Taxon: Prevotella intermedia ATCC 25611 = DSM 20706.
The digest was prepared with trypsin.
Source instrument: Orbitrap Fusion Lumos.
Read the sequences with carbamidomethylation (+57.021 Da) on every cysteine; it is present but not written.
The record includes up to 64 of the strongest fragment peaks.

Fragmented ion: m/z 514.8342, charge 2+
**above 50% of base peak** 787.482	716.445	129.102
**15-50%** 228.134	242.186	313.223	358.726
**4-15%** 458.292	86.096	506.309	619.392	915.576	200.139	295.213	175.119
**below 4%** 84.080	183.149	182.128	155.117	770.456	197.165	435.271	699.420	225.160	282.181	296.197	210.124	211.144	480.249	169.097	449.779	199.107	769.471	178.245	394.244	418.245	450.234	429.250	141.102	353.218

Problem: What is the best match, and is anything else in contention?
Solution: IKAPIAFLR
Reliability: secure

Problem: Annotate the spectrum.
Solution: 175.119 y1, 435.271 y3, 506.309 y4, 619.392 y5, 716.445 y6, 358.726 y6^2+, 787.482 y7, 394.244 y7^2+, 915.576 y8, 458.292 y8^2+, 242.186 b2, 313.223 b3, 418.245 y3-NH3, 699.420 y6-NH3, 770.456 y7-NH3, 449.779 y8-NH3^2+, 225.160 b2-NH3, 295.213 b3-H2O, 296.197 b3-NH3, 141.102 internal AP-CO, 169.097 internal AP, 183.149 internal PI-CO, 200.139 internal KA, 211.144 internal PI, 282.181 internal API, 353.218 internal APIA, 429.250 internal PIAF, 84.080 immonium K-NH3, 86.096 immonium L/I